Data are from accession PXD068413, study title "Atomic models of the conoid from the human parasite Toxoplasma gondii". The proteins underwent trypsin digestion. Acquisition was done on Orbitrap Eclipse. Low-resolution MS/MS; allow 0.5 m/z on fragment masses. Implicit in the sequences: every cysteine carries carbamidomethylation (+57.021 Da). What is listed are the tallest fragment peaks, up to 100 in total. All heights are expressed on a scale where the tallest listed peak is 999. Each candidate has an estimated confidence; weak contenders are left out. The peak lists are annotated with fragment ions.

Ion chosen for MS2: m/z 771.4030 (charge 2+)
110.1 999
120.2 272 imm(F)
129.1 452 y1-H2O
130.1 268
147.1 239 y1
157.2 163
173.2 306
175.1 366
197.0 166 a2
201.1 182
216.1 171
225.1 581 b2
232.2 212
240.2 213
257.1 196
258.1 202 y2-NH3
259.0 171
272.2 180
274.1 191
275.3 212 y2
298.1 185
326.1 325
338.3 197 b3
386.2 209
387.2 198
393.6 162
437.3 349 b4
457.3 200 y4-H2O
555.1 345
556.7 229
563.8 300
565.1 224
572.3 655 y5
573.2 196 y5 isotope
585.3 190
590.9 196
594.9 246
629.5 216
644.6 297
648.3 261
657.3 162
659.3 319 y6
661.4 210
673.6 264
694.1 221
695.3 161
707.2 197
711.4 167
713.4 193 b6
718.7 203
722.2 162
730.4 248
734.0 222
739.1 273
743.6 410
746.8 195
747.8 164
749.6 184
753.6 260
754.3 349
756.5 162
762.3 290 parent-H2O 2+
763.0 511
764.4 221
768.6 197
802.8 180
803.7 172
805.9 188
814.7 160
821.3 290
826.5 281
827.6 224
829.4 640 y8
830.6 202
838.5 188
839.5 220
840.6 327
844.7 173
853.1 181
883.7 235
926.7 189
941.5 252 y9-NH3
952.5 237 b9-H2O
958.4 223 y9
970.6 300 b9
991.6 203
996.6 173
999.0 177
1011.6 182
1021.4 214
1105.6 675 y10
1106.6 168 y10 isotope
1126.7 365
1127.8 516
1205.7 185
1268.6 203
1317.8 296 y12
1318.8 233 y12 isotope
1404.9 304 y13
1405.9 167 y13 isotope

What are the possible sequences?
{"HSLVFEGLSPAEQK": 0.99}